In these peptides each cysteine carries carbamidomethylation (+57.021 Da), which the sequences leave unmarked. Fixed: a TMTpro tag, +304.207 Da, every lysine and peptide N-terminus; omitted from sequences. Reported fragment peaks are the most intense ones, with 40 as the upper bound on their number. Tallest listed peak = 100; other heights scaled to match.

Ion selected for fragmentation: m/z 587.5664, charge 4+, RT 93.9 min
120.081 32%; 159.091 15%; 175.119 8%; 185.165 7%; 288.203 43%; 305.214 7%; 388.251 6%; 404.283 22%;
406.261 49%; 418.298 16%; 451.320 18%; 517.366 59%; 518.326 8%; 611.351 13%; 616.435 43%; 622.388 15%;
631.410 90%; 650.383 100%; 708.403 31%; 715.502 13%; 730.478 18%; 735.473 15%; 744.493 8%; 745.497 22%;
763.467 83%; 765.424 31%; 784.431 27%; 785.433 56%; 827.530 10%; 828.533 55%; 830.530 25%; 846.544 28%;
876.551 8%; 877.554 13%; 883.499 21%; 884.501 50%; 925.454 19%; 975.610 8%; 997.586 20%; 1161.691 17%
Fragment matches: y1 at 451.320; y2 at 611.351; y3 at 708.403; y4 at 765.424; y5 at 925.454; b1 at 418.298; b2 at 517.366; b3 at 616.435; b4 at 715.502; b5 at 830.530; Imm-F at 120.081; Imm-W at 159.091; cleaved tag at 305.214
Leading candidate: LVVVDFSATWCGPCK (confident)
PTMs: only the fixed ones
Formula: C94[13C]14H169N21[15N]4O28S2
Calculated mass: 2346.2361 Da
Explained intensity: 29%
Backbone bonds with an ion: 10 of 14
Neutral mass: 2346.236 Da

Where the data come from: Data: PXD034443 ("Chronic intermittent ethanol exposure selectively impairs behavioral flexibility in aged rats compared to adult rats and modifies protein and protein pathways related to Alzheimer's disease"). The material is from Rattus norvegicus. Conditions of this sample: material: hippocampus; time: aged (70 weeks old at start); tmt mix: ethanol gavage and water gavage rats; fraction: 19. Proteins were digested with trypsin. Instrument for these spectra: Q Exactive HF.